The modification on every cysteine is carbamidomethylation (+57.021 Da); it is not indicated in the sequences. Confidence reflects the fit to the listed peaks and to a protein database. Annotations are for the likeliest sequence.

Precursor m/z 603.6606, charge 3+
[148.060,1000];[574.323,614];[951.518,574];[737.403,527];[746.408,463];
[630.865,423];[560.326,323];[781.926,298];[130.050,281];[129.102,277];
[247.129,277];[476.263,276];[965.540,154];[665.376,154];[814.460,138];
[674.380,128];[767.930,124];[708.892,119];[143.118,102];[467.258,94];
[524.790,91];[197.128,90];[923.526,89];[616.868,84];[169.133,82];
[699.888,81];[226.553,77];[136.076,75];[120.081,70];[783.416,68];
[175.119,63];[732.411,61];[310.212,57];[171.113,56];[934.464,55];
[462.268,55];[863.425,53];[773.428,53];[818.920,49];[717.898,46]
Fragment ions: y1+ = 148.06 | y2+ = 247.13 | b7+ = 814.46 | b8+ = 951.52 | b8++ = 476.26 | b9++ = 524.79 | b10++ = 574.32 | b11++ = 630.87 | b12++ = 674.38 | b13++ = 717.90 | b14++ = 746.41 | b15++ = 781.93 | y1-H2O+ = 130.05 | b2-NH3++ = 120.08 | b8-H2O++ = 467.26 | b12-H2O++ = 665.38 | b13-H2O++ = 708.89 | b14-H2O++ = 737.40 | a8+ = 923.53 | internal-AV-CO = 143.12 | internal-PV-CO = 169.13 | internal-AV = 171.11 | internal-PV = 197.13 | internal-PVL = 310.21
First choice: RVIACITHPVLSSGAVE, confident
Modified residues: only the fixed ones
Mass error: -0.8 ppm
Backbone bonds with an ion: 10 of 16
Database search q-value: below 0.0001
Protein match: Ribose-phosphate pyrophosphokinase (prs, H9UBV1)
Protein positions: 247-263

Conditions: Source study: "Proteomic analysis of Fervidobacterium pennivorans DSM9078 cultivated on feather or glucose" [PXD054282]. Sample species: Fervidobacterium pennivorans DSM 9078. Sample conditions: strain: DSM 9078; genome: CP003260. The protease used was trypsin. MS instrument: Orbitrap Exploris 480.